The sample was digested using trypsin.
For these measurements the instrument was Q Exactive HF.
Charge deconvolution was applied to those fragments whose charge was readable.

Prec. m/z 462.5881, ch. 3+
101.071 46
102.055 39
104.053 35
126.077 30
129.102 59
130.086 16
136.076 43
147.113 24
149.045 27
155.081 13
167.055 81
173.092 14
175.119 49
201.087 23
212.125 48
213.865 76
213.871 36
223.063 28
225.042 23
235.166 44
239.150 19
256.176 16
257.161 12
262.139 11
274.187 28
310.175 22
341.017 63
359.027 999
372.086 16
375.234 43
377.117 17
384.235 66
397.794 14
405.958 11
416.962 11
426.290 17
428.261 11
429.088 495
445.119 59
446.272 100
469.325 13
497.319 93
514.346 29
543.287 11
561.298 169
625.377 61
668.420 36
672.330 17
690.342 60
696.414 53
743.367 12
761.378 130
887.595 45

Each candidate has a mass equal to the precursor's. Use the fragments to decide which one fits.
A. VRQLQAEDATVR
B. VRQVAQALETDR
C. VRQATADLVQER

Choose A, VRQLQAEDATVR.

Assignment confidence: 0.99
Ions assigned: y1 = 175.119, y2 = 274.187, y3 = 375.234, y4 = 446.272, y5 = 561.298, y6 = 690.342, y7 = 761.378, b2 = 256.176, b3 = 384.235, b4 = 497.319, b5 = 625.377, b6 = 696.414, y2-NH3 = 257.161, y4-H2O = 428.261, y5-H2O = 543.287, y6-H2O = 672.330, y7-H2O = 743.367, b2-NH3 = 239.150, a4 = 469.325, a6 = 668.420, Imm-Q = 101.071, Imm-E = 102.055